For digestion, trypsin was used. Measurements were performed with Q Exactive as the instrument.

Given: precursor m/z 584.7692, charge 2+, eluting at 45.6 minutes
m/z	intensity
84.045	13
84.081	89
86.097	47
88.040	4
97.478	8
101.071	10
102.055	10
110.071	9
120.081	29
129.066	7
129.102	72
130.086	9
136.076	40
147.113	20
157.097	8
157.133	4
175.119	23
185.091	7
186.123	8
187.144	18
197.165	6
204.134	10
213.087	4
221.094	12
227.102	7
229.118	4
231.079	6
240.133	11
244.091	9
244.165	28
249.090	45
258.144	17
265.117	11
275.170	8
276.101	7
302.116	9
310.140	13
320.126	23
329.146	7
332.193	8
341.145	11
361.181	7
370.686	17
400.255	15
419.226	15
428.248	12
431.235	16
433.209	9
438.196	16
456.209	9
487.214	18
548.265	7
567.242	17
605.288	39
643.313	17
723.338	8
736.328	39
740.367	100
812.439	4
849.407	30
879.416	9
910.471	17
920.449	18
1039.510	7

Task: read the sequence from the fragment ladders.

At charge 2+, a precursor m/z of 584.7692 gives a neutral mass of 1167.524 Da.

y series, reading in from the C-terminus, initial value water plus a proton (19.018):
y1 147.113: +128.095 = K
y2 204.134: +57.021 = G
y3 275.170: +71.036 = A
y4 332.193: +57.023 = G
y5 419.226: +87.033 = S
y6 548.265: +129.039 = E
y7 605.288: +57.023 = G
y8 736.328: +131.040 = M
y9 849.407: +113.079 = L/I
y10 920.449: +71.042 = A
From the last y ion to the intact peptide (MH+): 248.08 = a gap, perhaps C(+45.99) + V, or M(+15.99) + T

The b ions, taken from the N-terminus, build up from a proton (1.007):
b2 249.090: +248.083 = a gap, perhaps C(+45.99) + V, or M(+15.99) + T
b3 320.126: +71.036 = A
b4 433.209: +113.083 = L/I

So far the sequence reads [248.083]ALMGESGAGK, with masses in place of the unread parts. Each L may be isoleucine.

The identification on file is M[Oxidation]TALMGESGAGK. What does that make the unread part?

- M[Oxidation]T: calculated 248.083, observed 248.083
The whole peptide comes to 1167.526 Da, against 1167.524 measured.

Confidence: 0.99
Interpreted peaks: 84.045 (E-H2O immonium) | 84.081 (K-NH3 immonium) | 86.097 (L/I immonium) | 102.055 (E immonium) | 129.102 (y1-H2O) | 130.086 (y1-NH3) | 147.113 (y1) | 185.091 (b2-CH4SO) | 186.123 (y2-H2O) | 204.134 (y2) | 221.094 (a2) | 231.079 (b2-H2O) | 249.090 (b2) | 258.144 (y3-NH3) | 275.170 (y3) | 302.116 (b3-H2O) | 320.126 (b3) | 332.193 (y4) | 419.226 (y5) | 433.209 (b4) | 548.265 (y6) | 605.288 (y7) | 736.328 (y8) | 849.407 (y9) | 920.449 (y10)